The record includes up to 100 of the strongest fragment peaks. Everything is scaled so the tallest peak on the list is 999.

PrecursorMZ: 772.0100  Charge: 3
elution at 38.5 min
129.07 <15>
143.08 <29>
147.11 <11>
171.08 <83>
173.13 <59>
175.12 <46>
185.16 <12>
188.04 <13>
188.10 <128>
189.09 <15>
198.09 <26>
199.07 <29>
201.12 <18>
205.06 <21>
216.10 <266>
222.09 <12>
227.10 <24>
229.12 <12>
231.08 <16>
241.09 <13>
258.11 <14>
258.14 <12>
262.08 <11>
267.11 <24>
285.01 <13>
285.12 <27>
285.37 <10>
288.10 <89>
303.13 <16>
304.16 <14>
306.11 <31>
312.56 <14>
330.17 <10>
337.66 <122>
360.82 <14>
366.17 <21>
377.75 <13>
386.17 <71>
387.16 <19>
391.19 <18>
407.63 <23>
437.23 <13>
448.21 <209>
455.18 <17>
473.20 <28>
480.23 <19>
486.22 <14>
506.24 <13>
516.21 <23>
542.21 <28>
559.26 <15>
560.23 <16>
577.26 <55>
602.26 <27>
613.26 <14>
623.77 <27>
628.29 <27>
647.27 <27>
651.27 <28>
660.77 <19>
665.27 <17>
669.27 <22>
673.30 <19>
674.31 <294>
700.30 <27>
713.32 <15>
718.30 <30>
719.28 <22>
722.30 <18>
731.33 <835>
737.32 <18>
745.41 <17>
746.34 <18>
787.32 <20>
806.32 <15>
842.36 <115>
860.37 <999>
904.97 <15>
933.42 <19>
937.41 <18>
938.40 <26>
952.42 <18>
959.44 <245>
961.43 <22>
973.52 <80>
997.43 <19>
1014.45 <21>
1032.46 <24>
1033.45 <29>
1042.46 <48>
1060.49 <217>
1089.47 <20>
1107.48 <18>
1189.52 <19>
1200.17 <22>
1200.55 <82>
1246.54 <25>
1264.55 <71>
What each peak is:
- 175.12: y_1 +R
- 304.16: y_2 +E
- 391.19: y_3 +S
- 448.21: y_4 +G
- 577.26: y_5 +E
- 674.31: y_6 +P
- 337.66: y_6^2
- 731.33: y_7 +G
- 366.17: y_7^2
- 860.37: y_8 +E
- 959.44: y_9 +V
- 480.23: y_9^2
- 1060.49: y_10 +T
- 1264.55: y_12 +GM[Oxidation]
- 746.34: y_15^2 +GGL
- 216.10: b_2 +NT
- 303.13: b_3 +S
- 665.27: b_7
- 1107.48: b_13
- 713.32: y_7-H2O
- 842.36: y_8-H2O
- 1189.52: y_11-H2O
- 1200.55: y_12-CH4SO
- 1246.54: y_12-H2O
- 623.77: y_12-H2O^2
- 198.09: b_2-H2O
- 199.07: b_2-NH3
- 285.12: b_3-H2O
- 386.17: b_4-H2O
- 473.20: b_5-H2O
- 560.23: b_6-H2O
- 647.27: b_7-H2O
- 718.30: b_8-H2O
- 719.28: b_8-NH3
- 806.32: b_9-NH3
- 1032.46: b_12-H2O
- 188.10: a_2
- 171.08: internal TS-H2O
- 173.13: internal TV-CO
- 189.09: internal TS
- 201.12: internal TV
- 205.06: internal GM[Oxidation]
- 227.10: internal PE
- 229.12: internal VE
- 288.10: internal GM[Oxidation]T-H2O
- 306.11: internal GM[Oxidation]T
- 1033.45: b_12-H2O+i
Proposed peptide: NTSTSSSASGGLGM[Oxidation]TVEGPEGSER (0.99)
Modifications: oxidation on M14
Calculated mass: 2313.0027 Da
Precursor mass error: +2.4 ppm
Intensity explained: 82%
Backbone bonds with an ion: 16 of 23
Protein's organism: Homo sapiens

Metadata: Taxonomy: Homo sapiens. Proteins were subjected to digestion with trypsin. Fragmentation was carried out by HCD.